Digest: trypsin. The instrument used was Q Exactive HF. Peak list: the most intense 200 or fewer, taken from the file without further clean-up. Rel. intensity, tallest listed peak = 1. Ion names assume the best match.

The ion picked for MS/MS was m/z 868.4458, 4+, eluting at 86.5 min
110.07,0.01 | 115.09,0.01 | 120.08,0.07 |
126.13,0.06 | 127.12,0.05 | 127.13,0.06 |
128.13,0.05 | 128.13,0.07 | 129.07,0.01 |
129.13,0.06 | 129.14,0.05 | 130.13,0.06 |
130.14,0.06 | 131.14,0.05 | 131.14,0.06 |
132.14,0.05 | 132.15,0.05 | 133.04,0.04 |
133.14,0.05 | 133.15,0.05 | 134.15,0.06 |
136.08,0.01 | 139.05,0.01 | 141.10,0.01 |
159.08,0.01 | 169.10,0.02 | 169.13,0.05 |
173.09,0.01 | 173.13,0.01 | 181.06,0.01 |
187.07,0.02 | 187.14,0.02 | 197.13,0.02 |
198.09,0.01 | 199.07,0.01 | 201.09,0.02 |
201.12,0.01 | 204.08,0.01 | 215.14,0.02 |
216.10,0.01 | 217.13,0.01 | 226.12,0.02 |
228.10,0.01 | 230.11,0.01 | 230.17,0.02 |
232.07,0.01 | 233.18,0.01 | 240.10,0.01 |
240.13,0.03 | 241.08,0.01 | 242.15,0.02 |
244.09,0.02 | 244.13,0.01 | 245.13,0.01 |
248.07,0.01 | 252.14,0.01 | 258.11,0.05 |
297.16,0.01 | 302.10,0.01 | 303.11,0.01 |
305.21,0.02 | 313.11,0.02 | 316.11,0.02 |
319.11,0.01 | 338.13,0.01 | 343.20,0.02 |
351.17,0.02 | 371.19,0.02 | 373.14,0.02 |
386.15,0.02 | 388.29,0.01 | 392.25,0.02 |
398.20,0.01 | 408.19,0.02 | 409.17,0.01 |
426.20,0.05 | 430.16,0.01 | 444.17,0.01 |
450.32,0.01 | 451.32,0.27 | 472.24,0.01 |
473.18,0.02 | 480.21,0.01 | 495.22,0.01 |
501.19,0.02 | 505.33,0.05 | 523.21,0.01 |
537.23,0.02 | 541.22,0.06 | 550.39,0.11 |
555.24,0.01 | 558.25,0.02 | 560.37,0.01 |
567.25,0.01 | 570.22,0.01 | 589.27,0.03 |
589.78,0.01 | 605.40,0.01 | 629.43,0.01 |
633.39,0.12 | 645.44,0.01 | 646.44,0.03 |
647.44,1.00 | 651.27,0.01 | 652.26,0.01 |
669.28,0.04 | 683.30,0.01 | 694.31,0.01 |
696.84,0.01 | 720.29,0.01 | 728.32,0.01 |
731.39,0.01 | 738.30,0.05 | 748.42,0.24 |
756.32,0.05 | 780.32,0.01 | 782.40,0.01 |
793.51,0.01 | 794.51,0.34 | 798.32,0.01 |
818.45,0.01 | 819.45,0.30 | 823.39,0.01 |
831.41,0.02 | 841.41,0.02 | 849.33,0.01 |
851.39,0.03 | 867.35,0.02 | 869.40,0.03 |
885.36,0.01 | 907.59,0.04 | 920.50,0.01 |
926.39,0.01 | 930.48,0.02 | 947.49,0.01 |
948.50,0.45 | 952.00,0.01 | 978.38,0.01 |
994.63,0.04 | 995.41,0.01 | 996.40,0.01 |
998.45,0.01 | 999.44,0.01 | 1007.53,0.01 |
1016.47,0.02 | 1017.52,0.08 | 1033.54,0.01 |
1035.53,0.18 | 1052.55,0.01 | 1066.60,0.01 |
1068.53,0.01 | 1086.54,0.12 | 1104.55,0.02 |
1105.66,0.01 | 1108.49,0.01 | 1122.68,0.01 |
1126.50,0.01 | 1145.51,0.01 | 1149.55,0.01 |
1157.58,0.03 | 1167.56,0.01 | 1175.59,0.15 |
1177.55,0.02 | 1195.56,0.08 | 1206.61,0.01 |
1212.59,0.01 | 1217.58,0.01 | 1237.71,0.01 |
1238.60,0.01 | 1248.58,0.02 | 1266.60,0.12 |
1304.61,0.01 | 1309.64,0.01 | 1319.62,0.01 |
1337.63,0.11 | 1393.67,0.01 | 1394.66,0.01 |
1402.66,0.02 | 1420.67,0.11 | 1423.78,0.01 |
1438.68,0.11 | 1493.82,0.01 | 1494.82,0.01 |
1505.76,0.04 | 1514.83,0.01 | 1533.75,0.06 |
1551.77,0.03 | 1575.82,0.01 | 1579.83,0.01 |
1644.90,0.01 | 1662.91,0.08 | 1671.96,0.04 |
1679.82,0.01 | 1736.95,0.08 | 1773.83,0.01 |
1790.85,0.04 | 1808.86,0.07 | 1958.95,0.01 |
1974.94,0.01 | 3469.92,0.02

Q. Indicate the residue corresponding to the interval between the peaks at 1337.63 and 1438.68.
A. The separation is 101.05, consistent with threonine (T) at residue mass 101.05.

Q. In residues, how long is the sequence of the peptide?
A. Peptide length = 27 residues.

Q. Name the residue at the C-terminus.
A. Lysine (K).

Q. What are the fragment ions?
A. 451.32 y1, 550.39 y2, 647.44 y3, 794.51 y4, 907.59 y5, 994.63 y6, 1122.68 y7, 1237.71 y8, 1423.78 y10, 1662.91 y13, 392.25 b1, 505.33 b2, 633.39 b3, 748.42 b4, 819.45 b5, 948.50 b6, 1035.53 b7, 1195.56 b8, 1266.60 b9, 1337.63 b10, 1438.68 b11, 1551.77 b12, 1679.82 b13, 1808.86 b14, 629.43 y3-H2O, 1105.66 y7-NH3, 1644.90 y13-H2O, 731.39 b4-NH3, 930.48 b6-H2O, 1017.52 b7-H2O, 1177.55 b8-H2O, 1248.58 b9-H2O, 1319.62 b10-H2O, 1420.67 b11-H2O, 1533.75 b12-H2O, 1790.85 b14-H2O, 1958.95 b16-H2O, 605.40 a3, 920.50 a6, 1007.53 a7, 1167.56 a8, 1238.60 a9, 1309.64 a10, 129.07 internal-AG, 141.10 internal-PA-CO, 159.08 internal-DA-CO, 169.10 internal-PA, 169.13 internal-PV-CO, 173.09 internal-AT, 173.13 internal-SL-CO, 187.07 internal-DA, 187.14 internal-TL-CO, 197.13 internal-PV, 198.09 internal-QS-H2O, 201.09 internal-AE, 201.12 internal-SL, 204.08 internal-C[+57.0215]A-CO, 215.14 internal-TL, 216.10 internal-QS, 217.13 internal-FP-CO, 226.12 internal-AAT-H2O, 230.11 internal-QE-CO, 232.07 internal-C[+57.0215]A, 240.10 internal-QE-H2O, 240.13 internal-PAA, 242.15 internal-LQ, 244.09 internal-QD, 244.13 internal-AAT, 245.13 internal-FP, 248.07 internal-SC[+57.0215], 258.11 internal-QE, 297.16 internal-PAAG, 302.10 internal-GED, 303.11 internal-C[+57.0215]AA, 316.11 internal-DAE, 319.11 internal-SC[+57.0215]A, 343.20 internal-TLQ, 371.19 internal-LQE, 373.14 internal-EDQ, 426.20 internal-QEPA, 430.16 internal-GEDQ, 444.17 internal-QDAE, 472.24 internal-TLQE, 541.22 internal-PAAGED, 120.08 Imm-F, 133.04 Imm-C(cam), 305.21 cleaved tag, 126.13 reporter, 127.12 reporter, 127.13 reporter, 128.13 reporter, 128.13 reporter, 129.13 reporter, 129.14 reporter, 130.13 reporter, 130.14 reporter, 131.14 reporter, 131.14 reporter, 132.14 reporter, 132.15 reporter, 133.14 reporter, 133.15 reporter, 134.15 reporter

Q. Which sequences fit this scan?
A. [+304.2071]-SLQDAESC[+57.0215]AATLQEPAAGEDQSLFPVK[+304.2071]
Confidence in the match: 0.99

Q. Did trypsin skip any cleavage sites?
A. Missed cleavages: none.